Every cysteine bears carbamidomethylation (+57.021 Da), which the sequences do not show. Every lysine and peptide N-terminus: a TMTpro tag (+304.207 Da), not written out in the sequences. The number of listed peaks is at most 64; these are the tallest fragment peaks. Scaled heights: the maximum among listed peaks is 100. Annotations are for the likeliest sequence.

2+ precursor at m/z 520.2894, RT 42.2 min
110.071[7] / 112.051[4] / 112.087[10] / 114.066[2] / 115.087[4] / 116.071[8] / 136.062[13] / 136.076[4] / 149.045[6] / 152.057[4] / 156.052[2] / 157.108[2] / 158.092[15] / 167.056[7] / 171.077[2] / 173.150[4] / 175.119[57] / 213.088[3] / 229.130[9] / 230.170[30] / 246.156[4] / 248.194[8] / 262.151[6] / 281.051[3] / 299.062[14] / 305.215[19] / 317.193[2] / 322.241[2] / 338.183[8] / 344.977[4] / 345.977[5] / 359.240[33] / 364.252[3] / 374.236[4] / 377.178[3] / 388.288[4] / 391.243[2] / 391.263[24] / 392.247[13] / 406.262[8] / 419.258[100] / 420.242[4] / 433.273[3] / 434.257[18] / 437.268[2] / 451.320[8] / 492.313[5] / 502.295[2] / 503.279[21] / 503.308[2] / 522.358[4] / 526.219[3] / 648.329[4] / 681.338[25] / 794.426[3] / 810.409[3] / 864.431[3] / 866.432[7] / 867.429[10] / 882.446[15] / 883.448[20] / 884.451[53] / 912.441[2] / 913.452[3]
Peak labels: 175.119 [y_1+], 246.156 [y_2+], 359.240 [y_3+], 648.329 [y_6+], 392.247 [b_1+], 681.338 [b_4+], 794.426 [b_5+], 157.108 [y_1-H2O+], 158.092 [y_1-NH3+], 229.130 [y_2-NH3+], 364.252 [a_1+], 112.087 [imm. R-NH3], 305.215 [tag ion]
ID: SSSDIAR
Est. probability: 45%
Lower-ranked matches: SSSDLAR - 45%
These differ only by I and L, which have the same mass.

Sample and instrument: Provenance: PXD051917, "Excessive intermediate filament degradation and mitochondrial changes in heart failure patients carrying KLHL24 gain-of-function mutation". Sample organism: Homo sapiens. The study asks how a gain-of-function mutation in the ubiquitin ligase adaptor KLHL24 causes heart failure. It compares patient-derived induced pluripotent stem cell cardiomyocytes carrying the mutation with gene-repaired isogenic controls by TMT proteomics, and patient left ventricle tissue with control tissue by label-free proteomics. The enzyme used for digestion was trypsin. Mass spectrometer: Orbitrap Exploris 480. Fragmentation method: HCD.